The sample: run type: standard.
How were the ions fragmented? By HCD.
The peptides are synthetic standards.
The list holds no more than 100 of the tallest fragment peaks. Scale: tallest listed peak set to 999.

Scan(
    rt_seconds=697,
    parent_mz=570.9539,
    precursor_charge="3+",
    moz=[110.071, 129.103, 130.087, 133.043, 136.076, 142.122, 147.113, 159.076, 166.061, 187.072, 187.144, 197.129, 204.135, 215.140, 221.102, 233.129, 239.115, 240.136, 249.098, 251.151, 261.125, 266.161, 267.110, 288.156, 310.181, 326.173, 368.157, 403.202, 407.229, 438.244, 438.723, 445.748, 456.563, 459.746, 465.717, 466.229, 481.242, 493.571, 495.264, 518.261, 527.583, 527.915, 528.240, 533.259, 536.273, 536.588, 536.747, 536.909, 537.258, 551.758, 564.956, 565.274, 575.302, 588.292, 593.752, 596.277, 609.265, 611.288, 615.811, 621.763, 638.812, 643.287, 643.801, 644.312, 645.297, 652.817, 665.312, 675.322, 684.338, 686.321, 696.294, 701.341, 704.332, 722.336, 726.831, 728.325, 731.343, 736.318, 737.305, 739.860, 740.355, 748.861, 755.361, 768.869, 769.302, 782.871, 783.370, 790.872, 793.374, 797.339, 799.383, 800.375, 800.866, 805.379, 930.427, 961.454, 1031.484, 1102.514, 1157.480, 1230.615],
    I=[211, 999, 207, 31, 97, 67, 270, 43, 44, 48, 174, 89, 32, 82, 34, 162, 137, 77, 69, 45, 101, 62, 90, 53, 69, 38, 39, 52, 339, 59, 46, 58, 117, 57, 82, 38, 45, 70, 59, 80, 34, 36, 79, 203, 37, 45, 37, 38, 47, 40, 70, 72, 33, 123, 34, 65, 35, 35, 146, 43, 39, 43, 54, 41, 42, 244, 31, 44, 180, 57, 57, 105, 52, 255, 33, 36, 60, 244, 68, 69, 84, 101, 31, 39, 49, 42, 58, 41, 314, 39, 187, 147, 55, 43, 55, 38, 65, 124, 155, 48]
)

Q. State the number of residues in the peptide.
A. Number of residues: 15.

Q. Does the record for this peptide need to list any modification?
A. None to report.

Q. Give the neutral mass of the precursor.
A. By the relation M = (m/z − 1.00728) × 3, M is 1709.840 Da.

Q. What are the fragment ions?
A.
  147.113 y1 +K
  310.181 y2 +Y
  407.229 y3 +P
  536.273 y4 +E
  665.312 y5 +E
  722.336 y6 +G
  793.374 y7 +A
  930.427 y8 +H
  465.717 y8^2+
  1031.484 y9 +T
  1102.514 y10 +A
  551.758 y10^2+
  1230.615 y11 +K
  615.811 y11^2+
  684.338 y12^2+ +H
  456.563 y12^3+
  748.861 y13^2+ +E
  799.383 y14^2+ +T
  533.259 y14^3+
  215.140 b2 +LT
  481.242 b4 +EH
  459.746 b8^2+
  495.264 b9^2+ +A
  588.292 b11^2+ +GE
  652.817 b12^2+ +E
  701.341 b13^2+ +P
  782.871 b14^2+ +Y
  129.103 y1-18
  130.087 y1-17
  518.261 y4-18
  704.332 y6-18
  739.860 y13-18^2+
  740.355 y13-17^2+
  790.872 y14-17^2+
  197.129 b2-18
  326.173 b3-18
  643.801 b12-18^2+
  644.312 b12-17^2+
  187.144 a2
  564.956 parent-18^3+
  565.274 parent-17^3+
  159.076 GE-28 internal
  187.072 GE internal
  221.102 TH-18 internal
  233.129 PY-28 internal
  239.115 TH internal
  249.098 EH-18 internal
  261.125 PY internal
  266.161 HK internal
  267.110 EH internal
  368.157 TEH internal
  438.244 HKAT internal
  110.071 Imm-H
  136.076 Imm-Y
  783.370 b14^2+ 13C

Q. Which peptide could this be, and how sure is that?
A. LTEHKATHAGEEPYK [0.99]